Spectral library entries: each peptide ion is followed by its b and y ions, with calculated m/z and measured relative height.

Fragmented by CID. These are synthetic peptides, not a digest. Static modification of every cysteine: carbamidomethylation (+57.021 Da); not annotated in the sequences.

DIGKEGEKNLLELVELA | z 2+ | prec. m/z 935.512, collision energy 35
286.140 <0.8> b3; 332.182 <1.5> y3; 414.235 <1.8> b4;
429.222 <0.9> b8++; 431.250 <1.9> y4; 486.243 <0.5> b9++;
543.277 <5.2> b5; 544.334 <3.9> y5; 571.345 <0.7> y10++;
599.327 <4.4> b11++; 600.299 <3.0> b6; 635.866 <0.3> y11++;
663.849 <9.3> b12++; 664.377 <9.3> y12++; 673.377 <3.9> y6;
720.391 <33.3> b13++; 729.341 <10.4> b7; 769.925 <47.2> b14++;
786.461 <3.4> y7; 792.946 <2.7> y14++; 821.457 <6.9> y15++;
834.446 <100.0> b15++; 857.436 <7.8> b8; 877.999 <27.7> y16++;
890.988 <85.4> b16++; 899.545 <8.5> y8; 971.479 <4.5> b9;
1013.588 <1.8> y9; 1084.563 <15.4> b10; 1141.683 <5.2> y10;
1197.647 <26.8> b11; 1270.725 <0.7> y11; 1326.690 <21.1> b12;
1327.747 <11.6> y12; 1439.774 <17.9> b13; 1456.789 <3.4> y13;
1538.842 <14.2> b14; 1584.884 <0.2> y14; 1641.906 <0.4> y15;
1667.885 <1.2> b15; 1780.969 <0.1> b16

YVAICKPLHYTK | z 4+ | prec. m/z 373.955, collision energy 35
147.113 <2.6> y1; 183.432 <0.2> y4+++; 206.116 <0.2> y3++;
248.160 <0.6> y2; 253.478 <0.1> y6+++; 263.139 <6.2> b2;
296.176 <1.1> y7+++; 331.187 <0.2> y5++; 334.176 <0.5> b3;
349.520 <1.4> y8+++; 361.532 <2.6> b9+++; 368.197 <1.0> b6++;
379.713 <0.5> y6++; 387.215 <3.2> y9+++; 411.224 <100.0> y3;
415.886 <0.2> b10+++; 416.723 <0.1> b7++; 443.916 <31.6> y11+++;
447.260 <0.7> b4; 473.265 <0.1> b8++; 541.794 <0.3> b9++;
548.283 <0.7> y4; 580.318 <7.5> y9++; 607.291 <0.2> b5;
615.837 <2.5> y10++; 661.367 <0.1> y5; 665.371 <0.1> y11++;
758.420 <0.7> y6

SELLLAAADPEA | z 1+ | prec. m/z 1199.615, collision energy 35
431.177 <0.9> y4; 443.250 <3.1> b4; 502.214 <0.2> y5;
556.334 <11.6> b5; 573.251 <5.5> y6; 627.371 <17.6> b6;
644.289 <7.9> y7; 698.408 <42.7> b7; 757.373 <3.9> y8;
769.445 <52.3> b8; 870.457 <2.1> y9; 884.472 <100.0> b9;
981.525 <2.2> b10; 983.541 <1.3> y10; 1110.568 <15.1> b11

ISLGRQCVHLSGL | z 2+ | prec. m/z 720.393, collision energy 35
201.123 <0.1> b2; 276.155 <1.1> y3; 313.187 <0.2> y6++;
314.207 <0.2> b3; 328.198 <0.4> b6++; 371.229 <2.5> b4;
389.239 <3.7> y4; 393.202 <0.1> y7++; 408.213 <0.4> b7++;
457.747 <0.9> b8++; 526.277 <100.0> b9++; 526.298 <100.0> y5;
535.282 <0.7> y9++; 563.793 <2.7> y10++; 582.819 <70.8> b10++;
620.335 <11.3> y11++; 625.367 <3.0> y6; 626.335 <54.6> b11++;
654.846 <38.2> b12++; 655.389 <38.2> b6; 663.851 <16.5> y12++;
785.397 <1.9> y7; 815.419 <4.8> b7; 913.456 <1.4> y8;
914.488 <40.6> b8; 1051.547 <19.3> b9; 1069.557 <0.6> y9;
1126.579 <2.6> y10; 1164.631 <1.4> b10; 1239.663 <0.9> y11;
1251.663 <0.1> b11; 1308.684 <0.1> b12; 1326.695 <0.2> y12

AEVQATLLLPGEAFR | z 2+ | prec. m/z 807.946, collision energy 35
300.155 <0.5> b3; 322.187 <1.0> y2; 393.224 <2.1> y3;
395.216 <0.3> y7++; 428.214 <0.8> b4; 499.251 <2.2> b5;
508.300 <0.2> y9++; 522.267 <1.3> y4; 558.824 <0.1> y10++;
579.289 <2.1> y5; 594.343 <0.1> y11++; 600.299 <2.8> b6;
658.372 <3.0> y12++; 676.341 <100.0> y6; 707.906 <3.0> y13++;
713.383 <13.5> b7; 772.428 <1.2> y14++; 789.425 <47.1> y7;
826.467 <19.2> b8; 902.509 <28.8> y8; 939.551 <54.2> b9;
1015.594 <7.7> y9; 1036.604 <1.3> b10; 1093.625 <0.7> b11;
1116.641 <6.8> y10; 1187.678 <3.8> y11; 1222.668 <1.8> b12;
1293.705 <1.6> b13; 1315.737 <0.9> y12; 1414.805 <0.2> y13;
1440.773 <1.0> b14

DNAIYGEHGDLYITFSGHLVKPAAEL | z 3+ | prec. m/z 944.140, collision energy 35
301.114 <15.2> b3; 332.182 <2.1> y3; 403.219 <1.6> y4;
414.198 <10.3> b4; 450.696 <0.9> b8++; 479.207 <3.5> b9++;
489.293 <12.4> y9++; 500.271 <48.6> y5; 517.803 <4.6> y10++;
536.720 <0.7> b10++; 561.319 <5.3> y11++; 577.262 <4.5> b5;
593.262 <1.6> b11++; 628.366 <43.0> y6; 634.283 <2.3> b6;
634.854 <7.0> y12++; 674.794 <5.1> b12++; 685.377 <10.8> y13++;
727.435 <38.7> y7; 731.336 <4.4> b13++; 741.919 <13.2> y14++;
763.326 <8.6> b7; 781.860 <8.5> b14++; 823.451 <10.3> y15++;
840.519 <30.8> y8; 855.394 <6.7> b15++; 879.993 <13.0> y16++;
900.385 <66.6> b8; 927.421 <7.9> b17++; 937.507 <0.1> y17++;
957.406 <4.8> b9; 966.017 <26.1> y18++; 977.578 <10.5> y9;
1034.547 <100.0> y19++; 1034.599 <100.0> y10; 1052.492 <32.4> b19++;
1072.433 <12.9> b10; 1121.631 <21.9> y11; 1185.517 <18.3> b11;
1214.600 <4.4> b22++; 1268.700 <13.4> y12; 1301.171 <6.8> y24++;
1348.580 <20.6> b12; 1358.193 <0.3> y25++; 1369.747 <16.8> y13;
1461.664 <19.5> b13; 1482.832 <4.6> y14; 1562.712 <4.8> b14;
1645.895 <2.0> y15; 1709.781 <4.3> b15; 1758.979 <1.9> y16;
1796.813 <4.9> b16; 1853.834 <6.1> b17; 1874.006 <0.5> y17;
1931.027 <1.1> y18; 1990.893 <0.6> b18

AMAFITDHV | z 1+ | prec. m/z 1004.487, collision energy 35
370.172 <6.6> y3; 421.190 <5.6> b4; 471.220 <18.8> y4;
534.274 <6.1> b5; 584.304 <11.9> y5; 635.322 <4.0> b6;
731.372 <14.1> y6; 750.349 <12.1> b7; 802.409 <15.8> y7;
887.408 <100.0> b8; 933.450 <1.9> y8

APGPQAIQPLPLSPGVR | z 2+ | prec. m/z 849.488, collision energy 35
274.187 <0.1> y2; 323.171 <0.3> b4; 331.209 <0.2> y3;
428.262 <13.4> y4; 451.230 <10.1> b5; 468.287 <1.6> y9++;
515.294 <8.3> y5; 522.267 <6.2> b6; 532.317 <0.5> y10++;
624.377 <0.4> y12++; 628.378 <1.2> y6; 635.351 <20.6> b7;
688.406 <0.4> y13++; 725.430 <41.9> y7; 736.933 <7.9> y14++;
763.410 <26.4> b8; 765.444 <18.9> y15++; 813.970 <23.6> y16++;
838.515 <3.0> y8; 860.462 <0.7> b9; 935.567 <100.0> y9;
973.547 <15.8> b10; 1063.626 <55.2> y10; 1070.599 <0.4> b11;
1176.710 <23.9> y11; 1183.683 <4.1> b12; 1247.747 <11.7> y12;
1270.715 <6.5> b13; 1367.768 <0.2> b14; 1375.806 <1.1> y13;
1424.790 <0.2> b15; 1472.858 <1.6> y14; 1523.858 <2.0> b16;
1529.880 <4.6> y15; 1626.933 <0.1> y16

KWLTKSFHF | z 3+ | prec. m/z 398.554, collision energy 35
152.076 <0.2> y2++; 158.094 <0.5> b2++; 166.086 <53.7> y1;
265.160 <4.6> b4++; 269.126 <30.5> y4++; 303.145 <13.5> y2;
315.182 <3.6> b2; 333.174 <10.1> y5++; 372.724 <3.9> b6++;
428.266 <6.6> b3; 440.240 <18.7> y7++; 446.258 <3.0> b7++;
450.214 <19.0> y3; 514.787 <88.7> b8++; 529.313 <15.9> b4;
533.279 <100.0> y8++; 537.246 <60.5> y4; 657.408 <6.5> b5;
665.341 <5.7> y5; 766.388 <8.8> y6; 879.472 <1.0> y7;
891.509 <0.5> b7